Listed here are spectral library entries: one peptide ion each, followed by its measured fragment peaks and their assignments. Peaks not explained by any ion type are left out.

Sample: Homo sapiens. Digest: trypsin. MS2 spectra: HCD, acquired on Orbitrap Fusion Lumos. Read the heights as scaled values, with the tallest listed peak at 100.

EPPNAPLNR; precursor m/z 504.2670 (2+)
BEGIN PEAKS
175.121 (41) <y1+>
199.109 (30) <a2+>
209.093 (41) <b2-H2O+>
227.102 (11) <b2+>
283.141 (19) <internal PNA>
289.162 (9) <y2+>
382.709 (14) <y7-NH3++>
391.219 (15) <y7++>
402.250 (10) <y3+>
439.748 (16) <y8++>
482.277 (8) <y4-NH3+>
491.227 (18) <b5-H2O+>
499.301 (91) <y4+>
570.339 (37) <y5+>
684.384 (26) <y6+>
764.410 (20) <y7-NH3+>
781.436 (100) <y7+>
END PEAKS
Match probability: 0.99